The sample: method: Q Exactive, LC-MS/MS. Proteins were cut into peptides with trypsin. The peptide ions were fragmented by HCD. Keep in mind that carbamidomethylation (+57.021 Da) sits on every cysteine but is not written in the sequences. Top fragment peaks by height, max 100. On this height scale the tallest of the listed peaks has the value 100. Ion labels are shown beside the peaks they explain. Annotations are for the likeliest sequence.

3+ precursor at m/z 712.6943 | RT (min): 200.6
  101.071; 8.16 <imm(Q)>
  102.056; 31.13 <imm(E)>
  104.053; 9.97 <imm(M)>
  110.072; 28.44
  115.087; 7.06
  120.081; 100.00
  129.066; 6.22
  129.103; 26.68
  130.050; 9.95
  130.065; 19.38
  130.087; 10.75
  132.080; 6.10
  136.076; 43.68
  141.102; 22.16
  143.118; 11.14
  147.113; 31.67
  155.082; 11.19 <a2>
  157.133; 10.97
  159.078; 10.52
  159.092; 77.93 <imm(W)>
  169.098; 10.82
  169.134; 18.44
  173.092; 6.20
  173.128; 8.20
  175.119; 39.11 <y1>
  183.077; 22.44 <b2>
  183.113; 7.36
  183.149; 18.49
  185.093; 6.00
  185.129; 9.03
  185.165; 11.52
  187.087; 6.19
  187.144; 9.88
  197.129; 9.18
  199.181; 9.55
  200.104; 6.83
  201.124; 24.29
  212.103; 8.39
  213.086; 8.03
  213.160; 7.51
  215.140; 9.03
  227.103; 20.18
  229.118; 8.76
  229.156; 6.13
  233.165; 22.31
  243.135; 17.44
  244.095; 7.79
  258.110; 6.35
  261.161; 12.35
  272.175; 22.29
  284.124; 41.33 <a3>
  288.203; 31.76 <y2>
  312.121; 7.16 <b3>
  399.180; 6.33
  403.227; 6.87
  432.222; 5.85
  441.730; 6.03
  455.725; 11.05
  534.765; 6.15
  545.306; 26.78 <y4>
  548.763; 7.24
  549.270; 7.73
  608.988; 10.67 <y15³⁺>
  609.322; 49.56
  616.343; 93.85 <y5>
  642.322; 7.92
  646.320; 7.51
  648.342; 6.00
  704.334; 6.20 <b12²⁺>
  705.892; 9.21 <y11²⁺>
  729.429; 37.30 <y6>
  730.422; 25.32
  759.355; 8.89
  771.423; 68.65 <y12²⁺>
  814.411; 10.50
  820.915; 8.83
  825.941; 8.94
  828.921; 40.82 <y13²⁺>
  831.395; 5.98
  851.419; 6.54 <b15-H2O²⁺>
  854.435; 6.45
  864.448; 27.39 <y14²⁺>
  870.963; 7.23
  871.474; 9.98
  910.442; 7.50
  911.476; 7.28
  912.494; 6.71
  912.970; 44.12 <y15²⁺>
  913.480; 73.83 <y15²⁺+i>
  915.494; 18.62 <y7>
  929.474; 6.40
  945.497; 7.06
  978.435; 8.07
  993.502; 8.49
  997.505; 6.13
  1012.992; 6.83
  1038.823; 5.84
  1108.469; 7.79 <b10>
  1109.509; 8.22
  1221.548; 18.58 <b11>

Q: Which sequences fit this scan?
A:
* (pyro)-QAEPADMRPEIWIAQELR [99%]